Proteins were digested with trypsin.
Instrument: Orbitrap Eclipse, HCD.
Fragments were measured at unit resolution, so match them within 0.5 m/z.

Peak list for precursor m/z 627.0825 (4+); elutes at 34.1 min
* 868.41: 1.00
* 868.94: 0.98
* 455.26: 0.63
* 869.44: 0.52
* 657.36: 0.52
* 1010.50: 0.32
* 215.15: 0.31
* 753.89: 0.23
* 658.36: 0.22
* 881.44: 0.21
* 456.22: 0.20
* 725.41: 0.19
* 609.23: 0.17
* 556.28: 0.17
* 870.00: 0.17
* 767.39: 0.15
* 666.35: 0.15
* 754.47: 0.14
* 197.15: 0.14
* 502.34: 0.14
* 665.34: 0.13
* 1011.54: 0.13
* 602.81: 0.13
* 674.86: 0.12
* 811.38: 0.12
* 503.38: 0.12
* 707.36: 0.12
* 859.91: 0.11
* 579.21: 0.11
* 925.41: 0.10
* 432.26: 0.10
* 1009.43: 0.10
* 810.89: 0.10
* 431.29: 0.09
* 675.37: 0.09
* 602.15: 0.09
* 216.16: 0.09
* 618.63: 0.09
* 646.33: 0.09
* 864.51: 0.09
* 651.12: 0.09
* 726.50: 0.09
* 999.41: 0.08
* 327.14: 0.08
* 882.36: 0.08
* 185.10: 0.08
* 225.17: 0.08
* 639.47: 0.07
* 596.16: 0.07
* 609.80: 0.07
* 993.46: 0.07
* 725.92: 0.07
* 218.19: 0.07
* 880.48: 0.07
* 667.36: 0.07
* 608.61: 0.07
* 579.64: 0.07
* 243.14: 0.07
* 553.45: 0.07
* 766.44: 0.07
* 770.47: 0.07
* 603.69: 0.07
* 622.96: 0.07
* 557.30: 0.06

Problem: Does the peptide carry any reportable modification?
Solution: No, none to report.

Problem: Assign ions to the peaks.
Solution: 455.26: y4, 556.28: y5, 657.36: y6, 770.47: y7, 999.41: y9, 185.10: b2, 553.45: b10 2+, 602.81: b11 2+, 646.33: b12 2+, 674.86: b13 2+, 753.89: b15 2+, 811.38: b16 2+, 868.41: b17 2+, 925.41: b18 2+, 243.14: y2-H2O, 639.47: y6-H2O, 725.41: b14 2+ or a7, 456.22: y4 13C, 557.30: y5 13C, 658.36: y6 13C

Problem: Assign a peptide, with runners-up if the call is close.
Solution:
1) IARPEEGRPVVSGTGNDITTPPNK, 0.99

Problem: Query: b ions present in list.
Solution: b2, b10, b11, b12, b13, b15, b16, b17 and b18.

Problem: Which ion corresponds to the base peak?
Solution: At m/z 868.41 the ion is b17 2+, which denotes the first 17 residues (IARPEEGRPVVSGTGND), charge 2+.